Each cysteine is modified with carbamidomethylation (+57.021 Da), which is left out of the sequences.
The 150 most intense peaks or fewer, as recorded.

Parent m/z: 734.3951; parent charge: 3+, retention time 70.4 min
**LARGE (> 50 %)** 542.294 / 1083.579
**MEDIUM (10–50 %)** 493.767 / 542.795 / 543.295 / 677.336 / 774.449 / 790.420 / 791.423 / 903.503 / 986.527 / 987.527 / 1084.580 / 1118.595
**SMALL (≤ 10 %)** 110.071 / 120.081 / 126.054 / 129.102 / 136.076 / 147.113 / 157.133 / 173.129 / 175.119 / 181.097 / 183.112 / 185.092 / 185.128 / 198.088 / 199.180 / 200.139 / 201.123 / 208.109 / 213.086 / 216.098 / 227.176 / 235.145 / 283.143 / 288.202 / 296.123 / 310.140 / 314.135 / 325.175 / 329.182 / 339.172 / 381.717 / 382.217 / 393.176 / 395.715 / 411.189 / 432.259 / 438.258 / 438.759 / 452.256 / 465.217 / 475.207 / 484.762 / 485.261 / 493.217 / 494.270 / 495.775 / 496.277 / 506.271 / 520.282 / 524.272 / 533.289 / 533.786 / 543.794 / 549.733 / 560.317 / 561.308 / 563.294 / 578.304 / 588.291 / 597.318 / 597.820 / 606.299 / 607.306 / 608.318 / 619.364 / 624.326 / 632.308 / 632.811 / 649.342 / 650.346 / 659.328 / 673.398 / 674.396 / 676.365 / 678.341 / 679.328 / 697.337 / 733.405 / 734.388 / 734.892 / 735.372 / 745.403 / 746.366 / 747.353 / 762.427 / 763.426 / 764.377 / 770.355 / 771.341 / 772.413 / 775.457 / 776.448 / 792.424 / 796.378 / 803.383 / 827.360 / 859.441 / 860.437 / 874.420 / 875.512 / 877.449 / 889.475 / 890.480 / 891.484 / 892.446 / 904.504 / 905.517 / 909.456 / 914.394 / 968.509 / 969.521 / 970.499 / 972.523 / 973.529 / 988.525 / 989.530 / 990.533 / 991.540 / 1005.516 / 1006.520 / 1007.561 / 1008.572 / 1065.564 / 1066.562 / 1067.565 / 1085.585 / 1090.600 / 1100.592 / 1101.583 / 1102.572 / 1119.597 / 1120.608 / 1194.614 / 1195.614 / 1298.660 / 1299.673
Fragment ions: 110.071 imm. H | 157.133 internal LA-CO | 173.129 internal LS-CO | 175.119 y1 | 183.112 internal LS-H2O | 185.092 internal PS | 185.128 internal LA | 198.088 internal SQ-H2O | 199.180 internal IL-CO | 201.123 internal LS | 213.086 internal PD | 216.098 internal SQ | 227.176 internal IL | 288.202 y2 | 296.123 internal PDT-H2O | 310.140 internal PPD | 314.135 internal PDT | 329.182 internal LSQ | 339.172 b8++ | 395.715 b9++ | 411.189 internal PPDT | 432.259 y4 | 452.256 b10++ | 465.217 a6 | 475.207 b6-H2O | 484.762 y9-H2O++ | 485.261 y9-H2O++ M+1 | 493.217 b6 | 493.767 y9++ | 494.270 y9++ M+1 | 495.775 b11++ | 506.271 internal PSHLA | 524.272 internal PPDTI | 533.289 y10-H2O++ | 533.786 y10-H2O++ M+1 | 542.294 y10++ | 542.795 y10++ M+1 | 543.295 y10++ M+2 | 543.794 y10++ M+3 | 560.317 y5 | 578.304 a7 | 588.291 b7-H2O | 597.318 y11-H2O++ | 597.820 y11-H2O++ M+1 | 606.299 b7 | 607.306 b7 M+1 | 649.342 a8 | 650.346 a8 M+1 | 659.328 b8-H2O | 673.398 y6 | 674.396 y6 M+1 | 677.336 b8 | 678.341 b8 M+1 | 762.427 a9 | 763.426 a9 M+1 | 772.413 b9-H2O | 774.449 y7 | 775.457 y7 M+1 | 790.420 b9 | 791.423 b9 M+1 | 792.424 b9 M+2 | 875.512 a10 | 889.475 y8 | 890.480 y8 M+1 | 891.484 y8 M+2 | 903.503 b10 | 904.504 b10 M+1 | 968.509 y9-H2O | 969.521 y9-H2O M+1 | 972.523 b11-H2O | 973.529 b11-H2O M+1 | 986.527 y9 | 987.527 y9 M+1 | 988.525 y9 M+2 | 989.530 y9 M+3 | 990.533 b11 | 991.540 b11 M+1 | 1005.516 b21-NH3++ | 1065.564 y10-H2O | 1066.562 y10-NH3 | 1067.565 y10-NH3 M+1 | 1083.579 y10 | 1084.580 y10 M+1 | 1085.585 y10 M+2 | 1090.600 a12 | 1100.592 b12-H2O | 1118.595 b12 | 1119.597 b12 M+1 | 1120.608 b12 M+2 | 1194.614 y11-NH3 | 1195.614 y11-NH3 M+1 | 1298.660 y12 | 1299.673 y12 M+1
Rank 1: GGGPSHLAILSQPPDTIQGSLR
Assignment confidence: 0.99
Mods: none | Calculated mass: 2200.1600 Da | Precursor error: +1.6 ppm | Matched intensity: 89% | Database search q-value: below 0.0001 | Taxon: Solanum lycopersicum | Measured neutral mass: 2200.163 Da

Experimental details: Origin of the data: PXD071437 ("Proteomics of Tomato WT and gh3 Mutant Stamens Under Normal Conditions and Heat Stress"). The analysed material came from Solanum lycopersicum. Proteomes of tomato Micro-Tom wild type and gh3 mutant stamens are compared. Stamens from 10 mm buds were sampled under normal conditions and after 5 days of heat stress. The design tests genotype and heat effects. The sample: strain: Micro-Tom; material: stamens from 10 mm floral buds. Digested with trypsin. Run on Q Exactive.